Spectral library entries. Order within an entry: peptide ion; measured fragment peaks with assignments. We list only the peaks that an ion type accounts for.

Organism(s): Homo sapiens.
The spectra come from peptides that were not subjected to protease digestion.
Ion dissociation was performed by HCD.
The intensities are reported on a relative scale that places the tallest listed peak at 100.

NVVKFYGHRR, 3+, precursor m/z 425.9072
110.0710 / 9% "imm H"
175.1197 / 26% "y(1)"
186.1240 / 66% "a(2)"
214.1186 / 17% "b(2)"
228.1713 / 6% "int. VK"
344.6855 / 8% "y(5)²⁺"
354.8676 / 6% "y(8)³⁺"
418.2191 / 26% "y(6)²⁺"
473.2518 / 4% "b(8)²⁺"
482.2671 / 50% "y(7)²⁺"
508.2736 / 10% "y(4)-NH3"
523.2906 / 14% "y(8)-NH3²⁺"
531.8011 / 100% "y(8)²⁺"
581.3353 / 11% "y(9)²⁺"
818.4055 / 14% "y(6)-NH3"
Match probability: 99%

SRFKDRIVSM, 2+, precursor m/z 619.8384
120.0804 / 9% "imm F"
227.1131 / 16% "b(2)-NH3"
237.0898 / 17% "y(2)"
244.1396 / 10% "b(2)"
387.2086 / 11% "b(6)-NH3²⁺"
395.7206 / 16% "b(6)²⁺"
493.2810 / 7% "b(8)-NH3²⁺"
501.7969 / 13% "b(8)²⁺"
536.3100 / 13% "b(9)-H2O²⁺"
536.8029 / 10% "b(9)-NH3²⁺"
545.3209 / 12% "b(9)²⁺"
588.3108 / 14% "y(5)-NH3"
605.3422 / 32% "y(5)"
610.8316 / 40% "precursor-H2O²⁺"
611.3263 / 100% "precursor-NH3²⁺"
634.3316 / 36% "b(5)"
720.3713 / 8% "y(6)"
848.4637 / 14% "y(7)"
985.5605 / 9% "b(8)-NH3"
995.5443 / 26% "y(8)"
Match probability: 99%

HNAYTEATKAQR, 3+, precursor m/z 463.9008
110.0715 / 100% "imm H"
136.0765 / 19% "imm Y"
158.0932 / 12% "y(1)-NH3"
175.1193 / 22% "y(1)"
186.0884 / 10% "int. NA"
230.1510 / 8% "int. TK"
231.0989 / 9% "int. TE"
235.0848 / 9% "b(2)-NH3"
237.1261 / 7% "int. YT-CO"
251.6605 / 12% "y(4)²⁺"
252.1101 / 27% "b(2)"
265.1215 / 15% "int. YT"
285.1283 / 7% "b(5)-H2O²⁺"
302.1833 / 8% "y(5)²⁺"
303.1796 / 12% "y(2)"
305.1389 / 12% "b(3)-H2O"
323.1494 / 19% "b(3)"
337.7030 / 16% "y(6)²⁺"
349.1527 / 7% "int. NAY"
374.2153 / 62% "y(3)"
452.7527 / 9% "y(8)²⁺"
457.9045 / 12% "precursor-H2O³⁺"
458.2223 / 7% "precursor-NH3³⁺"
486.2128 / 20% "b(4)"
502.3091 / 43% "y(4)"
534.2806 / 9% "y(9)²⁺"
569.2457 / 23% "b(5)-H2O"
569.7935 / 9% "y(10)²⁺"
586.3328 / 8% "y(5)-NH3"
587.2655 / 15% "b(5)"
603.3585 / 52% "y(5)"
618.3094 / 6% "y(11)-NH3²⁺"
626.8195 / 12% "y(11)²⁺"
674.3945 / 41% "y(6)"
716.2979 / 22% "b(6)"
803.4387 / 25% "y(7)"
886.4884 / 7% "y(8)-H2O"
904.4918 / 28% "y(8)"
1067.5586 / 9% "y(9)"
Match probability: 99%

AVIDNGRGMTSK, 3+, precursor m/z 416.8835
129.1025 / 52% "y(1)-H2O"
130.0866 / 20% "y(1)-NH3"
143.1181 / 100% "a(2)"
147.1132 / 30% "y(1)"
171.1127 / 23% "b(2)"
234.1448 / 13% "y(2)"
425.7104 / 25% "y(8)²⁺"
483.2267 / 31% "y(9)²⁺"
539.7693 / 55% "y(10)²⁺"
736.3738 / 11% "y(7)"
850.4169 / 16% "y(8)"
965.4495 / 31% "y(9)"
Match probability: 99%